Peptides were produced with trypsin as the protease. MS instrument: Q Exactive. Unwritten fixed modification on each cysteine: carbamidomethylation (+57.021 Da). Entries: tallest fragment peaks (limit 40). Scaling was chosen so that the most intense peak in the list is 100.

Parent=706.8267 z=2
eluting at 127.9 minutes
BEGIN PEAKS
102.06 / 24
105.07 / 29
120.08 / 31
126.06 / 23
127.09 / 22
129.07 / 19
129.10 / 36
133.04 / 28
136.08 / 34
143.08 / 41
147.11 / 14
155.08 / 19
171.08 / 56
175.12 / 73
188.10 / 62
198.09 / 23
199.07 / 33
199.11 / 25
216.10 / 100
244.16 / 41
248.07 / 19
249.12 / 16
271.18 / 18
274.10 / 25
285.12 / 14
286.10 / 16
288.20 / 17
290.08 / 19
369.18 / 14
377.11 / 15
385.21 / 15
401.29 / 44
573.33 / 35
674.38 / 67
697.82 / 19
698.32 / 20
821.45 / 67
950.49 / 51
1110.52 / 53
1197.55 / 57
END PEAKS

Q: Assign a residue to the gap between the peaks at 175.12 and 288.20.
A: Gap 113.08: leucine or isoleucine (L/I), residue mass 113.08.

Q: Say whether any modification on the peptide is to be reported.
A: Nope.

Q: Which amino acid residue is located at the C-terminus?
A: It is arginine (R).

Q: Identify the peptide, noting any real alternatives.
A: NTSCEFTGDILR, 99%

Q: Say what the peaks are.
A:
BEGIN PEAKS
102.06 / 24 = immonium E
105.07 / 29 = ?
120.08 / 31 = immonium F
126.06 / 23 = ?
127.09 / 22 = ?
129.07 / 19 = ?
129.10 / 36 = ?
133.04 / 28 = immonium C(cam)
136.08 / 34 = ?
143.08 / 41 = ?
147.11 / 14 = ?
155.08 / 19 = ?
171.08 / 56 = ?
175.12 / 73 = y1
188.10 / 62 = a2
198.09 / 23 = b2-18
199.07 / 33 = b2-17
199.11 / 25 = ?
216.10 / 100 = b2
244.16 / 41 = ?
248.07 / 19 = int SC
249.12 / 16 = int FT
271.18 / 18 = y2-17
274.10 / 25 = int TGD
285.12 / 14 = b3-18
286.10 / 16 = b3-17
288.20 / 17 = y2
290.08 / 19 = int CE
369.18 / 14 = ?
377.11 / 15 = int SCE
385.21 / 15 = ?
401.29 / 44 = y3
573.33 / 35 = y5
674.38 / 67 = y6
697.82 / 19 = p-18^2+
698.32 / 20 = p-17^2+
821.45 / 67 = y7
950.49 / 51 = y8
1110.52 / 53 = y9
1197.55 / 57 = y10
END PEAKS

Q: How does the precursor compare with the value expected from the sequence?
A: A theoretical m/z of 706.8274 puts the error at -0.9 ppm.

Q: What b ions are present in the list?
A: b2.

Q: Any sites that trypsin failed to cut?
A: No site was missed.